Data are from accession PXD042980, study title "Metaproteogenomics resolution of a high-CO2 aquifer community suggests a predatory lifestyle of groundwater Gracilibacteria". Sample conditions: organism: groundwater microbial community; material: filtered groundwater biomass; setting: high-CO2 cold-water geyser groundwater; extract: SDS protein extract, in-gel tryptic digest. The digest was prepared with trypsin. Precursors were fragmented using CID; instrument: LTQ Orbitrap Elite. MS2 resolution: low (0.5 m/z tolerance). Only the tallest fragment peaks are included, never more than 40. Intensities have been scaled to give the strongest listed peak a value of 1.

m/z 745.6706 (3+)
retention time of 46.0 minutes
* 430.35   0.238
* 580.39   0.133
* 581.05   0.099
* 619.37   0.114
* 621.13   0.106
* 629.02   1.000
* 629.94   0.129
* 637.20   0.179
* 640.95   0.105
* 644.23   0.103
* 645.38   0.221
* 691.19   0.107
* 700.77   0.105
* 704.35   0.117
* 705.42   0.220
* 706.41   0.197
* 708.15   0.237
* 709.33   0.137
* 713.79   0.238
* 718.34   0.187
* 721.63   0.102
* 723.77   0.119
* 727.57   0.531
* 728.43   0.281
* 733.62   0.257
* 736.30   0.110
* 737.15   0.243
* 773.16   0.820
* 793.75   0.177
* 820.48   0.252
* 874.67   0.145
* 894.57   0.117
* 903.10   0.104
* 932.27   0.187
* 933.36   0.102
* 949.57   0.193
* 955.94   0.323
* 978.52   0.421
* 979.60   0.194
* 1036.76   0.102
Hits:
#1 SPWSN(+0.98)KYDPPLEDGAM(+15.99)PSAR (tentative)
#2 SPWSNKYDPPLEDGAM(+15.99)PSAR isolated at M+1 (speculative)
Fragment annotation, assuming the first:
| m/z | ion |
|---|---|
| 629.02 | y12++ |
| 820.48 | y8 |
| 430.35 | y4 |
| 705.42 | y7 |
| 949.57 | y9 |
| 580.39 | y11++ |
| 894.57 | b16-H2O++ |
| 644.23 | b11++ |